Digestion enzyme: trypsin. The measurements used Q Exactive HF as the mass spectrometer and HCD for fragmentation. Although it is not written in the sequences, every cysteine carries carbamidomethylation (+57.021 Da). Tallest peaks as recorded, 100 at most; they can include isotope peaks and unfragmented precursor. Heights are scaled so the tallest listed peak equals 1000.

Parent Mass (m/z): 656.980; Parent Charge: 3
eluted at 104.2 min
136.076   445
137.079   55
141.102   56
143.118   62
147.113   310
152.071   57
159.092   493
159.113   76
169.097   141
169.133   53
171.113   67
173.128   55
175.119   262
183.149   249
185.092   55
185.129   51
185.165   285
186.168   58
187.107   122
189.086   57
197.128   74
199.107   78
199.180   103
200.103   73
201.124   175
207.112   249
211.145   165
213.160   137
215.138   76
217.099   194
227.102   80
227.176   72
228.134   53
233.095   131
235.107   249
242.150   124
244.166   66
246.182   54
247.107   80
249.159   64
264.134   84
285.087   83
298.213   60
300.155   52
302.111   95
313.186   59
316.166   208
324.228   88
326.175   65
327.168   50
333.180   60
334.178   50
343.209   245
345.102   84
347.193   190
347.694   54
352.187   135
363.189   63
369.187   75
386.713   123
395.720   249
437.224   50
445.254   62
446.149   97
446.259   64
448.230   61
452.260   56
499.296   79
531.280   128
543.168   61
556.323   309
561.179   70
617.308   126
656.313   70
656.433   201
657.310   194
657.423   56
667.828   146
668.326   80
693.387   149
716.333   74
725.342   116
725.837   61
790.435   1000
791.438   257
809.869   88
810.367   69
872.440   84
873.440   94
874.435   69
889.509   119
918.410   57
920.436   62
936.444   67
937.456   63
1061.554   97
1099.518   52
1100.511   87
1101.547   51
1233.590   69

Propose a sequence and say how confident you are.
1. FSVWDTGDGDVPHGGVPAR [very high, 99%]

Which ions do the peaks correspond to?
175.12 y_1, 343.21 y_3, 499.30 y_5, 556.32 y_6, 693.39 y_7, 347.19 y_7²⁺, 790.44 y_8, 395.72 y_8²⁺, 889.51 y_9, 445.25 y_9²⁺, 1061.55 y_11, 531.28 y_11²⁺, 1233.59 y_13, 617.31 y_13²⁺, 667.83 y_14²⁺, 725.34 y_15²⁺, 235.11 b_2, 334.18 b_3, 716.33 y_15-H2O²⁺, 809.87 y_16-NH3²⁺, 217.10 b_2-H2O, 316.17 b_3-H2O, 207.11 a_2, 141.10 internal-PA-CO, 159.11 internal-SV-CO, 169.10 internal-PA, 169.13 internal-VP-CO, 187.11 internal-SV, 197.13 internal-VP, 448.23 internal-PHGGV, 159.09 W immonium, 347.69 y_7²⁺ 13C, 668.33 y_14²⁺ 13C, 725.84 y_15²⁺ 13C, 791.44 y_8 13C, 810.37 y_16-NH3²⁺ 13C

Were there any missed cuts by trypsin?
There are none.

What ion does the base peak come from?
What appears at m/z 790.435 is y_8, namely the last 8 residues (PHGGVPAR), charge 1+.

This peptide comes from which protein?
PIPK domain-containing protein (ppk-1, O01759, Caenorhabditis elegans), residues 375 to 393.

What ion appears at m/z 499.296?
Ion: y_5. m/z: 499.296. Corresponds to the last 5 residues (GVPAR), charge 1+.